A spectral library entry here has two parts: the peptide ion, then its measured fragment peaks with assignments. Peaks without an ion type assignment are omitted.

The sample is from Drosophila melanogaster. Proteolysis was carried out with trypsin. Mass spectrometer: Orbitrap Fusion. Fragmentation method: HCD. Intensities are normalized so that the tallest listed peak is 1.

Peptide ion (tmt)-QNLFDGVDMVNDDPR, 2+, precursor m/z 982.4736
158.092 = 0.02 y1-NH3
175.119 = 0.17 y1
230.170 = 0.14 cleaved tag
254.161 = 0.03 y2-H2O
255.145 = 0.09 y2-NH3
272.171 = 1.00 y2
330.234 = 0.04 a1
358.228 = 0.09 b1
370.172 = 0.01 y3-NH3
444.276 = 0.03 a2
472.271 = 0.12 b2
557.361 = 0.06 a3
585.355 = 0.08 b3
704.429 = 0.02 a4
732.424 = 0.05 b4
830.424 = 0.02 b5-NH3
846.377 = 0.03 y7
847.451 = 0.17 b5
904.472 = 0.05 b6
975.546 = 0.02 a7
1003.541 = 0.03 b7
1101.542 = 0.01 b8-NH3
1117.494 = 0.04 y10
1118.566 = 0.10 b8
1249.608 = 0.03 b9
1675.750 = 0.01 b13-NH3
1692.772 = 0.02 b13
Certainty: firm, 99%

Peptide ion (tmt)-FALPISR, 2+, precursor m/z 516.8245
120.081 = 0.04 imm. F
158.093 = 0.08 y1-NH3
175.119 = 0.35 y1
183.149 = 0.10 LP-CO internal
201.123 = 0.07 IS internal
211.144 = 0.08 LP internal
230.170 = 0.35 cleaved tag
245.124 = 0.15 y2-NH3
262.151 = 0.05 y2
298.176 = 0.04 PIS internal
349.244 = 0.09 a1
358.208 = 0.01 y3-NH3
377.238 = 0.17 b1
420.281 = 0.05 a2
448.276 = 0.44 b2
455.261 = 0.20 y4-NH3
472.288 = 0.17 y4
507.819 = 0.16 p-H2O^2
533.365 = 0.08 a3
561.360 = 1.00 b3
568.345 = 0.02 y5-NH3
585.372 = 0.08 y5
656.409 = 0.20 y6
658.413 = 0.07 b4
743.502 = 0.06 a5
771.497 = 0.16 b5
830.534 = 0.02 a6
858.529 = 0.04 b6
Certainty: firm, 99%

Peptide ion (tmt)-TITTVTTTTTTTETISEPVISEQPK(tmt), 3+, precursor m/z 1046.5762
169.134 = 0.11 PV-CO internal
185.092 = 0.14 TT-H2O internal
197.128 = 0.17 PV internal
203.103 = 0.06 TT internal
230.170 = 0.35 cleaved tag
310.212 = 0.06 PVI internal
314.134 = 0.11 SEP internal
331.217 = 0.07 b1
376.275 = 0.21 y1
413.202 = 0.04 SEPV internal
444.302 = 0.09 b2
473.328 = 1.00 y2
506.797 = 0.15 y7-NH3^2
526.286 = 0.04 PVISE internal
545.349 = 0.09 b3
583.377 = 0.06 y3-H2O
584.359 = 0.14 y3-NH3
601.387 = 0.11 y3
628.386 = 0.06 b4-H2O
646.397 = 0.21 b4
717.471 = 0.04 a5
727.454 = 0.07 b5-H2O
730.429 = 0.09 y4
745.465 = 0.35 b5
817.461 = 0.30 y5
828.503 = 0.07 b6-H2O
846.513 = 0.27 b6
929.550 = 0.14 b7-H2O
930.547 = 0.17 y6
947.561 = 0.15 b7
1030.597 = 0.13 b8-H2O
1048.608 = 0.11 b8
1126.666 = 0.42 y8
1131.645 = 0.11 b9-H2O
1149.655 = 0.07 b9
1232.693 = 0.09 b10-H2O
1250.702 = 0.04 b10
1255.708 = 0.05 y9
1333.741 = 0.05 b11-H2O
1342.740 = 0.11 y10
Certainty: firm, 99%

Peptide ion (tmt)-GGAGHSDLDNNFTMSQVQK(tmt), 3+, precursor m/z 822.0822
120.081 = 0.04 imm. F
216.098 = 0.08 SQ internal
229.093 = 0.04 NN internal
230.170 = 0.47 cleaved tag
305.169 = 0.23 b5^2
339.680 = 0.04 b6-H2O^2
344.213 = 0.05 b2
348.685 = 0.15 b6^2
376.276 = 0.54 y1
387.255 = 0.07 a3
397.193 = 0.24 b7-H2O^2
406.199 = 1.00 b7^2
415.250 = 0.15 b3
462.740 = 0.16 b8^2
472.272 = 0.52 b4
486.324 = 0.07 y2-H2O
487.308 = 0.17 y2-NH3
504.335 = 0.76 y2
511.249 = 0.10 b9-H2O^2
520.254 = 0.48 b9^2
568.271 = 0.06 b10-H2O^2
577.276 = 0.30 b10^2
581.336 = 0.21 a5
603.404 = 0.52 y3
609.331 = 0.35 b5
625.292 = 0.07 b11-H2O^2
625.785 = 0.22 b11-NH3^2
634.297 = 0.33 b11^2
668.369 = 0.05 a6
696.363 = 0.12 b6
699.321 = 0.06 b12-NH3^2
707.832 = 0.11 b12^2
708.333 = 0.13 b12^2 iso1
714.434 = 0.11 y4-NH3
731.462 = 0.20 y4
749.351 = 0.09 b13-H2O^2
749.851 = 0.14 b13-H2O^2 iso1
801.465 = 0.04 y5-NH3
811.391 = 0.37 b7
818.495 = 0.50 y5
924.475 = 0.08 b8
949.535 = 0.28 y6
1039.502 = 0.15 b9
1050.583 = 0.24 y7
1153.545 = 0.06 b10
1197.652 = 0.05 y8
1267.589 = 0.04 b11
1268.591 = 0.04 b11 iso1
Certainty: firm, 99%